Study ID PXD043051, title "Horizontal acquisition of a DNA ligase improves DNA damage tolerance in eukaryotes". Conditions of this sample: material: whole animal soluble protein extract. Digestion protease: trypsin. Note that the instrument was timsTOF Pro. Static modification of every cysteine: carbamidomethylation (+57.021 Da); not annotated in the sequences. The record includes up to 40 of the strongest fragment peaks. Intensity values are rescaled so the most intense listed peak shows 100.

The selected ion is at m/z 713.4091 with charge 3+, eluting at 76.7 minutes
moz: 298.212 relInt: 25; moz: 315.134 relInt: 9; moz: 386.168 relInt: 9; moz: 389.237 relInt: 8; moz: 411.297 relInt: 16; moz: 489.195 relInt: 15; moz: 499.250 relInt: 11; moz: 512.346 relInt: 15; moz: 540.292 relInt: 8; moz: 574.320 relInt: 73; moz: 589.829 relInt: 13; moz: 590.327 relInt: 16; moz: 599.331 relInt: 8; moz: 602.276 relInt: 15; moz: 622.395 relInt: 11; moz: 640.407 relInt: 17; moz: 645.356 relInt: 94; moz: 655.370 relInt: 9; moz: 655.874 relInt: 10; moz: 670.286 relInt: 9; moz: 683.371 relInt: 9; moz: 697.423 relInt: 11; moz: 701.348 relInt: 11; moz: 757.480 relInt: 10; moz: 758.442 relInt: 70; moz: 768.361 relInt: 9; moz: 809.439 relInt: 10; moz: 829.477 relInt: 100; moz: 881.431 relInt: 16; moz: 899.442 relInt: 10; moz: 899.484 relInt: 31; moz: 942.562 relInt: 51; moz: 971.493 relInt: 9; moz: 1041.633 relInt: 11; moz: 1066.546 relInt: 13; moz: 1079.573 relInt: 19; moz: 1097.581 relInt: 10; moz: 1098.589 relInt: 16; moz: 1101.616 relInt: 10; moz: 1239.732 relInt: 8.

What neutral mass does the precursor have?
Neutral mass: 2137.205 Da; formula: (m/z − 1.00728) × 3.

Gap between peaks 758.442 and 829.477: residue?
The residue matching the gap of 71.035 is alanine (A), residue mass 71.037.

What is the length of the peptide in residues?
Peptide length = 21 residues.

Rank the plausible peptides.
VVVITQGSDPTVLAIAGQEIK
How sure: 99%

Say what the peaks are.
y3 = 389.237, y5 = 574.320, y6 = 645.356, y7 = 758.442, y8 = 829.477, y9 = 942.562, y10 = 1041.633, y12 = 1239.732, b3 = 298.212, b4 = 411.297, b5 = 512.346, b6 = 640.407, b7 = 697.423, b9 = 899.484, b11 = 1097.581, b6-H2O = 622.395, b11-H2O = 1079.573, int AGQE = 386.168